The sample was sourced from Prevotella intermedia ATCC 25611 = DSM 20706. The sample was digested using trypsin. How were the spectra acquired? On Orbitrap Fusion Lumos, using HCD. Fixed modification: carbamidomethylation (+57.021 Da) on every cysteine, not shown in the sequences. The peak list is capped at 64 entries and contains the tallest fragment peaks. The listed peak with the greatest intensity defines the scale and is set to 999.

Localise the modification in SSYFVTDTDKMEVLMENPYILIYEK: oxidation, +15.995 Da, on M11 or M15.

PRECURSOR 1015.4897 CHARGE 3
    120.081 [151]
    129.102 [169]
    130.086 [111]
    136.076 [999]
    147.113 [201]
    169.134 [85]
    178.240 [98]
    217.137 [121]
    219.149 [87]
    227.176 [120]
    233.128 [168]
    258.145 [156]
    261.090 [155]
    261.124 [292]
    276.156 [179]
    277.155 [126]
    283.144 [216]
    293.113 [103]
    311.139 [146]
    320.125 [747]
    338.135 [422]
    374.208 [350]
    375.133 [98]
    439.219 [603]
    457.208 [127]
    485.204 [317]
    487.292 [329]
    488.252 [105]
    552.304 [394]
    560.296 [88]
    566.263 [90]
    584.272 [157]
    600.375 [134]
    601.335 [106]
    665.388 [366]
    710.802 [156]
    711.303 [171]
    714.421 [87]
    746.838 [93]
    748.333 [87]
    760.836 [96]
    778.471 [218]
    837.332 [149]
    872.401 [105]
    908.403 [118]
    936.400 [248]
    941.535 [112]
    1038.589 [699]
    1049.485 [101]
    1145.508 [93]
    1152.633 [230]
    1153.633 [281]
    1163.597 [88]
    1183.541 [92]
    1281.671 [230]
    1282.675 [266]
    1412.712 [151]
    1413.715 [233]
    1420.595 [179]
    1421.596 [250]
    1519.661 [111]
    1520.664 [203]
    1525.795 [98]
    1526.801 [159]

The modification resides on M11; written in full, SSYFVTDTDKM(ox)EVLMENPYILIYEK. Checked against b12²⁺ at 710.802, y11 at 1412.712 and b12 at 1420.595: M11 fits, no fit for M15.

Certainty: 99%
Peaks accounted for:
immonium F 120.08
y1-H2O 129.10
y1-NH3 130.09
immonium Y 136.08
y1 147.11
int(IL) 227.18
int(PY-CO) 233.13
y2-H2O 258.15
int(ME) 261.09
int(PY) 261.12
y2 276.16
int(YI) 277.16
int(YF-CO) 283.14
int(YE) 293.11
int(YF) 311.14
b3-H2O 320.13
b3 338.14
int(PYI) 374.21
int(MEN) 375.13
y3 439.22
a4 457.21
b4 485.20
int(PYIL) 487.29
int(NPYI) 488.25
y4 552.30
b5-H2O 566.26
b5 584.27
int(PYILI) 600.38
y5 665.39
b12²⁺ 710.80
b12²⁺+i 711.30
y6 778.47
y7 941.54
y8 1038.59
y9 1152.63
y9+i 1153.63
y10 1281.67
y10+i 1282.68
y11 1412.71
y11+i 1413.72
b12 1420.60
b12+i 1421.60
b13 1519.66
b13+i 1520.66
y12 1525.80
y12+i 1526.80